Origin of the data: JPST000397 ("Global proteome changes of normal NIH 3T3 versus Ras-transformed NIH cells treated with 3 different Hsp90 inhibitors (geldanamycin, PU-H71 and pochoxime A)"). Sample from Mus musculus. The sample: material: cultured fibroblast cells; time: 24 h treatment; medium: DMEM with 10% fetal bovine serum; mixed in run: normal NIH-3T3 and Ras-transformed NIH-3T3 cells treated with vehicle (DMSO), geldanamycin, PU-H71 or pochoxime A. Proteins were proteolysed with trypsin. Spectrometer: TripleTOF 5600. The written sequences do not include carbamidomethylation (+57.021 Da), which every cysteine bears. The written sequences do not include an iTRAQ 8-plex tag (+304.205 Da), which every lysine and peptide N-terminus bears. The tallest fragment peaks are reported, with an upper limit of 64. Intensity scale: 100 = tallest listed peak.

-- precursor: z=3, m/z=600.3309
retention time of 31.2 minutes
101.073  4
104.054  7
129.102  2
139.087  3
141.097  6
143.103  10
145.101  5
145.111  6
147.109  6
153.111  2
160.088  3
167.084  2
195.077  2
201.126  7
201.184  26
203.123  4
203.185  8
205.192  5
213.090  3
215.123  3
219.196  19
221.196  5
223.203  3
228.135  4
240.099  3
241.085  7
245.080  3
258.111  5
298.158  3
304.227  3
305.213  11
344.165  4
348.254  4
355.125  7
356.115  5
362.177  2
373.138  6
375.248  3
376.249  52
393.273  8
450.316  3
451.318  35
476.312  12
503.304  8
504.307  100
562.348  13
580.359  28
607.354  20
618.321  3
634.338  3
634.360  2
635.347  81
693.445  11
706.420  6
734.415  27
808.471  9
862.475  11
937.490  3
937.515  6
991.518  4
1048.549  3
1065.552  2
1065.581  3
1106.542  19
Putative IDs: {"AQMVQEDLEK": "almost certain"}
Calculated monoisotopic mass: 1797.9756 Da
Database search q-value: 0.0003
Source protein: Moesin (Msn, P26041)
Species: Mus musculus
Observed mass: 1797.971 Da
Peaks accounted for: 451.318 -> y1, 580.359 -> y2, 693.445 -> y3, 808.471 -> y4, 937.515 -> y5, 1065.581 -> y6, 376.249 -> b1, 504.307 -> b2, 635.347 -> b3, 734.415 -> b4, 862.475 -> b5, 991.518 -> b6, 1106.542 -> b7, 562.348 -> y2-H2O, 1048.549 -> y6-NH3, 618.321 -> b3-NH3, 348.254 -> a1, 476.312 -> a2, 607.354 -> a3, 706.420 -> a4, 228.135 -> int(VQ), 104.054 -> immonium M, 305.213 -> tag ion